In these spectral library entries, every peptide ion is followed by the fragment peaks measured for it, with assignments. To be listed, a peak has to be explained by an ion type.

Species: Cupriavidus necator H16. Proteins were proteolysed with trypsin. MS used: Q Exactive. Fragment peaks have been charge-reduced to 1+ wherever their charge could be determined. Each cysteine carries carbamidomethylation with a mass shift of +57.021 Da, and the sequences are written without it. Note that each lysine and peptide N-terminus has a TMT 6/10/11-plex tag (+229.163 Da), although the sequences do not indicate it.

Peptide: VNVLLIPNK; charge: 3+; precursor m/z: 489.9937
184.109 1.5% = int(PN-CO),
212.104 2.4% = int(PN),
230.171 46.8% = cleaved tag,
301.245 3.7% = a1,
329.240 7.1% = b1,
376.277 38.9% = y1,
443.283 20.0% = b2,
473.294 5.6% = y2-NH3,
514.357 16.0% = a3,
542.352 59.7% = b3,
570.347 7.5% = y3-NH3,
587.373 100.0% = y3,
627.441 5.4% = a4,
655.436 70.1% = b4,
700.464 1.7% = y4,
740.525 3.6% = a5,
768.520 40.0% = b5,
881.603 1.7% = b6
ID confidence: near certain, 99%